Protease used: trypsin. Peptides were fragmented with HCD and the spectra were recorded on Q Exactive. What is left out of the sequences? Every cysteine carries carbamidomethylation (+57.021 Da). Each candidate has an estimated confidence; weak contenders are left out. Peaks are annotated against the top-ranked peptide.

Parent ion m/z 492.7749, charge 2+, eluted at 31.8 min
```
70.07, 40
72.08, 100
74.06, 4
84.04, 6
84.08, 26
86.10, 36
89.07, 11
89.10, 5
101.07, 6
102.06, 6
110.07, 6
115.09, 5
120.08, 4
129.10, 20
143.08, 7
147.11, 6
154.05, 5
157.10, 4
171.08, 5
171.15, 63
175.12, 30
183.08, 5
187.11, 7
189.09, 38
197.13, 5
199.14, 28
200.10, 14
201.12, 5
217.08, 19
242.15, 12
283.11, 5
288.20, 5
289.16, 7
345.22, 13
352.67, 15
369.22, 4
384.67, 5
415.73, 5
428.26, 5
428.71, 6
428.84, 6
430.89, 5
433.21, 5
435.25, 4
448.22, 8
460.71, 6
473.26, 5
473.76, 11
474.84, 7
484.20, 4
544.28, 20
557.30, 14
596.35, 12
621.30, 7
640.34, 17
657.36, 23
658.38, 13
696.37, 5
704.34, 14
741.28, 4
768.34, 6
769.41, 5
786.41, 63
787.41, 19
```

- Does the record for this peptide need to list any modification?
  Negative.

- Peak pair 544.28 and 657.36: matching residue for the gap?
  Between the peaks lies a gap of 113.08, matching leucine or isoleucine (L/I), for which the residue mass is 113.08.

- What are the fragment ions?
  70.07 P immonium; 72.08 V immonium; 84.04 E-H2O immonium; 86.10 L/I immonium; 101.07 Q immonium; 102.06 E immonium; 171.15 a2; 175.12 y1; 199.14 b2; 201.12 LS internal; 544.28 y5; 640.34 y6-NH3; 657.36 y6; 696.37 b7-NH3; 786.41 y7

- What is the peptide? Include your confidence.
  1) VVELSQGPR: 0.90

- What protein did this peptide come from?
  ubiquitinyl hydrolase 1 (Usp35, M0QWN7), residues 786 to 794.

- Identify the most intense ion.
  You are looking at V immonium at m/z 72.08, which corresponds to the immonium ion of valine.

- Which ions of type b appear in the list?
  b2.

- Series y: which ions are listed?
  y1, y5, y6 and y7.